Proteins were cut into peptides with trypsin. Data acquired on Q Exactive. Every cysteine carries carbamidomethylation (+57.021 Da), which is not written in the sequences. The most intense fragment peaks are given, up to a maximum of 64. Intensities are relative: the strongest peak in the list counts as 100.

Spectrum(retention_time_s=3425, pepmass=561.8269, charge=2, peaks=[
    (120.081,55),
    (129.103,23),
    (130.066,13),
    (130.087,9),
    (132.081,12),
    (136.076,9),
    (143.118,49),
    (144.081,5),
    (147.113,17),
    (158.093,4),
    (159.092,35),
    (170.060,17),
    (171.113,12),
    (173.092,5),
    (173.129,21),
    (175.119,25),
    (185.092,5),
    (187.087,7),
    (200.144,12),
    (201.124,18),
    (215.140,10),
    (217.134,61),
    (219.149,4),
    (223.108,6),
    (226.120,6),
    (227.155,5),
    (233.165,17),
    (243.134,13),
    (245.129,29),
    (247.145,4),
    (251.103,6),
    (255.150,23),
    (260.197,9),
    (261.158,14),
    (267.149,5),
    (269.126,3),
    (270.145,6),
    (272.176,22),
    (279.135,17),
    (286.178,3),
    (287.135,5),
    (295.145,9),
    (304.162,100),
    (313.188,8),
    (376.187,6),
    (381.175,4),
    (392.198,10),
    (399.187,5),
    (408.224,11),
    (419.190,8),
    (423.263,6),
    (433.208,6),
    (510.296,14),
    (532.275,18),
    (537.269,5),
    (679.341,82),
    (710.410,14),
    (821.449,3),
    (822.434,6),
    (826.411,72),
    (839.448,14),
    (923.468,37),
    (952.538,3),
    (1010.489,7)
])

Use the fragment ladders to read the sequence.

With a charge of 2+, the precursor at m/z 561.8269 amounts to 1121.639 Da as a neutral molecule.

For the y series, read from the C-terminus and start from water plus a proton (19.018):
y1 147.113: +128.095 = K
y2 260.197: +113.084 = L/I
y3 423.263: +163.066 = Y
y4 510.296: +87.033 = S
y6 710.410: +200.114 = a gap (could be L/I + S, or T + V, in either order)
y7 839.448: +129.038 = E
y8 952.538: +113.090 = L/I
Intact peptide (MH+) less the final y ion: 170.11 = a gap (could be A + V, or G + L/I, in either order)

Sequence with mass gaps: <170.11>LE<200.114>SYLK. Leu and Ile weigh the same, so both are written L.

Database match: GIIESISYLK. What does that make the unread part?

170.11: GI, 170.106 by calculation
200.114: SI, 200.116 by calculation
Calculated mass 1121.633 Da; observed 1121.639 Da.

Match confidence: 0.99
Peak annotations: y(1) = 147.113, y(2) = 260.197, y(3) = 423.263, y(4) = 510.296, y(6) = 710.410, y(7) = 839.448, y(8) = 952.538, b(2) = 171.113, y(1)-H2O = 129.103, y(1)-NH3 = 130.087, y(7)-H2O = 821.449, y(7)-NH3 = 822.434, a(2) = 143.118, immonium Y = 136.076